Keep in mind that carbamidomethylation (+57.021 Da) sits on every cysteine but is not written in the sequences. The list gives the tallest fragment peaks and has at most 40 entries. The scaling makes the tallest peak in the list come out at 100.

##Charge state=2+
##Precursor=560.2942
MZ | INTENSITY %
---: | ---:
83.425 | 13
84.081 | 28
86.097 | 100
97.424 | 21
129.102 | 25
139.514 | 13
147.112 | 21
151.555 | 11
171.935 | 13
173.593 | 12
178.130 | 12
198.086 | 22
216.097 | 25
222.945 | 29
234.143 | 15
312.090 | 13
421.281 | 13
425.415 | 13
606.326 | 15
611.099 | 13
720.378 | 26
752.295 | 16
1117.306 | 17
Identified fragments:
m/z 84.081: imm(K-NH3)
m/z 86.097: imm(L/I)
m/z 129.102: y_1-H2O
m/z 147.112: y_1
m/z 198.086: b_3-H2O
m/z 216.097: b_3
m/z 234.143: y_2
m/z 606.326: y_5
Candidate: AGSALNLMQSK
Reliability: 99%
Mods: none
Calculated monoisotopic mass: 1118.5754 Da
Measured neutral mass: 1118.574 Da

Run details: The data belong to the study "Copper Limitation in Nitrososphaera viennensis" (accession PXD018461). Taxon: Nitrososphaera viennensis EN76. Experimental condition: strain: EN76; material: cells; treatment: copper limitation (TETA chelator); time: 13 days; extract: TRIzol protein extract. Digestion was done with trypsin. The spectra were recorded on Q Exactive Plus. Note that fragments of known charge are reported as if singly charged.